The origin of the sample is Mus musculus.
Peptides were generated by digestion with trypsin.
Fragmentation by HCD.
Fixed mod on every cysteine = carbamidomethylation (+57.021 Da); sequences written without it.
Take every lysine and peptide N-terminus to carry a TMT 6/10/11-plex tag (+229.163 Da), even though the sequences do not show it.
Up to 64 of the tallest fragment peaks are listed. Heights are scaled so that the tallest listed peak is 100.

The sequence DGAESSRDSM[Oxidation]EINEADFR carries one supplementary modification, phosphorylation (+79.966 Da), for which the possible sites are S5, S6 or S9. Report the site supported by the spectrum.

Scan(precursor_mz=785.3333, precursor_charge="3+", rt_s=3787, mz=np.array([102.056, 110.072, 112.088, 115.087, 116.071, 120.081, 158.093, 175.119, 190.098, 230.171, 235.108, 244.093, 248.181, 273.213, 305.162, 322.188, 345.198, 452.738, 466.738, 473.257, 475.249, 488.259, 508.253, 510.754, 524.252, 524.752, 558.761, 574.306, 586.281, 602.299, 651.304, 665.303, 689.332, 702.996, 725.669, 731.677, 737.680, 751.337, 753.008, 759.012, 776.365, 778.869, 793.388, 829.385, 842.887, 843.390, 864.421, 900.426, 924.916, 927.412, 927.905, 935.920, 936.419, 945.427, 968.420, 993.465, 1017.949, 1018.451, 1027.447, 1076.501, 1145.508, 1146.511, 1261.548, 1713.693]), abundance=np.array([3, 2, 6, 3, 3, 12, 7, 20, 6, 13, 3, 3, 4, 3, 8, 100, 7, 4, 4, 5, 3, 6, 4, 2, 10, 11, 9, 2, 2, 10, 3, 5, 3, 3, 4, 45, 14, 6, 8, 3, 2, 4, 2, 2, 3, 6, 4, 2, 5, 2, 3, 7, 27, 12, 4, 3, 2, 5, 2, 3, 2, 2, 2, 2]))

The evidence from b7(2+) at 466.738, b8(2+) at 524.252 and b6 at 776.365 fits S9 and not S6. b7(2+) at 466.738, b8(2+) at 524.252 and b5 at 689.332 can be explained by S9 but not by S5. The modification sits at S9, so the peptide is DGAESSRDS[Phospho]M[Oxidation]EINEADFR.

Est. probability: 99%
Explained peaks: 175.12 is y1, 322.19 is y2, 508.25 is y4, 751.34 is y6, 864.42 is y7, 993.47 is y8, 345.20 is b1, 473.26 is b3, 602.30 is b4, 689.33 is b5, 776.37 is b6, 466.74 is b7(2+), 524.25 is b8(2+), 158.09 is y1-NH3, 305.16 is y2-NH3, 1076.50 is y9-CH4SO, 927.91 is y16-H3PO4(2+), 558.76 is b9-H3PO4(2+), 574.31 is a4, 244.09 is NE internal, 102.06 is immonium E, 112.09 is immonium R-NH3, 120.08 is immonium F, 230.17 is whole tag, 524.75 is b8(2+) M+1